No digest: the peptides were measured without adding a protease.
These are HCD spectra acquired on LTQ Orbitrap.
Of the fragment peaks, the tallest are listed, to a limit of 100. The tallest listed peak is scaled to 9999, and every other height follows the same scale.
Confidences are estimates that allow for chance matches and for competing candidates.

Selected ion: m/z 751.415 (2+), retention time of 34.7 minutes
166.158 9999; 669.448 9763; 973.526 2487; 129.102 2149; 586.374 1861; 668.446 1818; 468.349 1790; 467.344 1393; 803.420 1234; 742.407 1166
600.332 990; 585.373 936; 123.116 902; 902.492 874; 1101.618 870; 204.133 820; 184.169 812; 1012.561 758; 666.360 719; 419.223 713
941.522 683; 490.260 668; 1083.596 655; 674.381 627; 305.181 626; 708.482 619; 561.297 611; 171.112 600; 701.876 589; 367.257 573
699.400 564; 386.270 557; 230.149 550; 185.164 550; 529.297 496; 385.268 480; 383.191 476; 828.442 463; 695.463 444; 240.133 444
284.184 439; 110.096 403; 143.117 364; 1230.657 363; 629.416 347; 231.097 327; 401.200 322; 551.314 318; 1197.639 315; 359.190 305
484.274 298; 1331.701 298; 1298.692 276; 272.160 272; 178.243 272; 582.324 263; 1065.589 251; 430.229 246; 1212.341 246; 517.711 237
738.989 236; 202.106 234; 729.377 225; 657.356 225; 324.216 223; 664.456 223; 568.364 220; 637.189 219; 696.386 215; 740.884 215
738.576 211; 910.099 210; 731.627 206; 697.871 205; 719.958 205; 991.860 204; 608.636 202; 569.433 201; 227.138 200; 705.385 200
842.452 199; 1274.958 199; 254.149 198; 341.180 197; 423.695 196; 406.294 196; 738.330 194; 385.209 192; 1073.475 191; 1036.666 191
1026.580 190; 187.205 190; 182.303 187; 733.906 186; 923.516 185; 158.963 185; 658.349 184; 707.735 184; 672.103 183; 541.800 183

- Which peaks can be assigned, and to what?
  143.117 a2
171.112 b2
204.133 y2
254.149 b3-H2O
272.160 b3
305.181 y3
341.180 TEK-H2O internal
359.190 TEK internal
383.191 b4-H2O
385.209 ELAA internal
401.200 b4
419.223 y4
430.229 ATEK internal
490.260 y5
529.297 b5
551.314 y11 2+
561.297 y6
582.324 b6-H2O
600.332 b6
657.356 y7-NH3
658.349 y7-NH3 isotope
666.360 y13 2+
674.381 y7
699.400 b7
701.876 y14 2+
705.385 b14-NH3 2+
742.407 prec-H2O 2+
803.420 y8
828.442 b8
902.492 y9
923.516 b9-H2O
941.522 b9
973.526 y10
1012.561 b10
1065.589 b11-H2O
1083.596 b11
1101.618 y11
1197.639 b12
1230.657 y12
1298.692 b13
1331.701 y13

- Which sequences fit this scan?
  VATEKAVELAANTKG (99%)